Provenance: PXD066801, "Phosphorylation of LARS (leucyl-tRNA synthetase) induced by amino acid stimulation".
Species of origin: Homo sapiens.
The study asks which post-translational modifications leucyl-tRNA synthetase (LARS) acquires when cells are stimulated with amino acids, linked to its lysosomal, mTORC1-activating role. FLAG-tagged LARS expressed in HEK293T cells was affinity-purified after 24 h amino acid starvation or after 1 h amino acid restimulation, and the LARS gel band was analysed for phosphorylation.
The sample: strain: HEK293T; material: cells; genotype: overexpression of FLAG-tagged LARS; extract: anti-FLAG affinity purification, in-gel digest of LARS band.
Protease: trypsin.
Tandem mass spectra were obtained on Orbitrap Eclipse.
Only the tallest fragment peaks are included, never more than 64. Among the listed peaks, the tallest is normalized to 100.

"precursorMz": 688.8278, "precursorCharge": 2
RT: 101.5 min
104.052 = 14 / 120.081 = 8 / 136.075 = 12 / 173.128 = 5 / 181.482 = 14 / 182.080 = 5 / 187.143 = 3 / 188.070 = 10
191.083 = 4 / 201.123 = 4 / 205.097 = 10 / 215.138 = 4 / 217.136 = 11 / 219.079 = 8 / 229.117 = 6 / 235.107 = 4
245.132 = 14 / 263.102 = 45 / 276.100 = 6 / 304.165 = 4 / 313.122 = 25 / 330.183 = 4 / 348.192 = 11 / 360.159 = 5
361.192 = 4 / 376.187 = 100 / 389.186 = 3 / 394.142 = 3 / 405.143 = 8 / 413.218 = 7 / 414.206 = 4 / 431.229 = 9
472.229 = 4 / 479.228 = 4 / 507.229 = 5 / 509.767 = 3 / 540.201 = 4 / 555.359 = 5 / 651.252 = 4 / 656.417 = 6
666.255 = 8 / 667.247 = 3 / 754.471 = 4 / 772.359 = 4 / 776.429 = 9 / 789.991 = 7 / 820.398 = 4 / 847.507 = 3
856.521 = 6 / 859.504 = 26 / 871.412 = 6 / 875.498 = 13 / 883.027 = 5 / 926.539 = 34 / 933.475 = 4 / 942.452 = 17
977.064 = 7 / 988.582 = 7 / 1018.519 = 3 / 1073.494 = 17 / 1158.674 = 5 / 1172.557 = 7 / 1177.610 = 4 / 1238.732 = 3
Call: YMHSGPVVAMVW
Confidence: more likely than not, 80%
Measured neutral mass: 1375.641 Da
Identified fragments: 104.052 immonium M, 136.075 immonium Y, 205.097 y1, 304.165 y2, 871.412 b8, 942.452 b9, 1073.494 b10, 1172.557 b11